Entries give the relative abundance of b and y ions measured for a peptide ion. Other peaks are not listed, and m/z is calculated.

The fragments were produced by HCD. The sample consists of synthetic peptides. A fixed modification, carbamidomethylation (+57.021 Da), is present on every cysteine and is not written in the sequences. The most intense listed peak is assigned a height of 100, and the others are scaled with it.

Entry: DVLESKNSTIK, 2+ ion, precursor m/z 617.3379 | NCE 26
147.113 → 19 y1
215.103 → 40 b2
260.197 → 7 y2
328.187 → 22 b3
361.245 → 2 y3
389.227 → 3 y7^2+
448.277 → 3 y4
453.748 → 12 y8^2+
457.229 → 10 b4
510.290 → 100 y9^2+
544.261 → 3 b5
559.824 → 24 y10^2+
562.320 → 11 y5
690.414 → 10 y6
777.446 → 43 y7
786.399 → 2 b7
906.489 → 43 y8
974.479 → 5 b9
1019.573 → 26 y9
1087.563 → 5 b10

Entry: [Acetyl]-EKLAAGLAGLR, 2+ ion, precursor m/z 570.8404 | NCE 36
175.119 → 13 y1
300.155 → 9 b2
345.224 → 4 y3
413.239 → 21 b3
416.262 → 8 y4
484.277 → 7 b4
485.314 → 11 y10^2+
529.346 → 5 y5
555.314 → 1 b5
586.367 → 34 y6
657.404 → 51 y7
728.441 → 100 y8
841.525 → 46 y9
969.620 → 3 y10

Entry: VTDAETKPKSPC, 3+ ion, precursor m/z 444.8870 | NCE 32
179.048 → 19 y1
201.123 → 18 b2
276.101 → 100 y2
294.644 → 7 y5^2+
316.150 → 4 b3
363.133 → 26 y3
387.187 → 3 b4
409.215 → 14 y7^2+
473.737 → 6 y8^2+
491.228 → 5 y4
509.255 → 28 y9^2+
566.769 → 37 y10^2+
588.281 → 71 y5
617.293 → 68 y11^2+
716.376 → 13 y6
817.424 → 27 y7
946.466 → 11 y8
1017.503 → 11 y9

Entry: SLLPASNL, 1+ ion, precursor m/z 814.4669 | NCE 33
201.123 → 19 b2
246.145 → 5 y2
314.207 → 7 b3
333.177 → 13 y3
404.214 → 5 y4
411.260 → 3 b4
482.297 → 2 b5
501.267 → 100 y5
569.329 → 3 b6
614.351 → 11 y6

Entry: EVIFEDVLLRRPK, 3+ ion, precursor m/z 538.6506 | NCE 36
147.113 → 1 y1
229.118 → 11 b2
244.166 → 3 y2
391.772 → 2 y6^2+
400.267 → 2 y3
441.306 → 27 y7^2+
498.819 → 18 y8^2+
563.341 → 36 y9^2+
636.875 → 100 y10^2+
685.893 → 1 b11^2+
693.417 → 51 y11^2+
742.951 → 2 y12^2+

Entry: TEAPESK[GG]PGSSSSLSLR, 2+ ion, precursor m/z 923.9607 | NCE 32
175.119 → 2 y1
231.098 → 8 b2
302.135 → 4 b3
375.235 → 2 y3
616.833 → 2 y11^2+
662.383 → 1 y6
749.415 → 3 y7
773.397 → 21 y14^2+
808.916 → 5 y15^2+
836.447 → 1 y8
857.400 → 4 b7
893.469 → 4 y9
990.521 → 100 y10
1232.659 → 6 y11
1319.691 → 9 y12
1448.734 → 3 y13
1545.787 → 5 y14

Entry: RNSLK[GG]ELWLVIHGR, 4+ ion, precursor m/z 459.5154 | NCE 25
175.119 → 6 y1
185.103 → 15 y3^2+
232.140 → 16 y2
241.645 → 15 y4^2+
271.151 → 10 b2
291.180 → 16 y5^2+
319.182 → 3 b7^3+
347.722 → 28 y6^2+
357.206 → 38 b5^2+
358.183 → 37 b3
369.199 → 69 y3
381.209 → 4 b8^3+
421.728 → 20 b6^2+
440.761 → 95 y7^2+
455.598 → 31 y10^3+
471.267 → 85 b4
478.270 → 28 b7^2+
482.283 → 91 y4
493.293 → 7 y11^3+
497.303 → 61 y8^2+
554.314 → 14 b13^3+
561.825 → 100 y9^2+
571.309 → 27 b8^2+
581.352 → 68 y5
627.851 → 33 b9^2+
677.385 → 16 b10^2+
682.893 → 39 y10^2+
694.436 → 50 y6
713.405 → 11 b5
842.448 → 12 b6
880.515 → 16 y7
993.599 → 5 y8

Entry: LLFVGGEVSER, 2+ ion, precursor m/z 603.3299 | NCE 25
175.119 → 2 y1
227.175 → 49 b2
304.162 → 2 y2
374.244 → 38 b3
391.194 → 5 y3
416.712 → 2 y8^2+
473.312 → 7 b4
490.246 → 26 y9^2+
530.334 → 3 b5
546.788 → 3 y10^2+
619.305 → 3 y5
676.326 → 17 y6
733.348 → 100 y7
832.416 → 43 y8
979.484 → 52 y9
1092.568 → 3 y10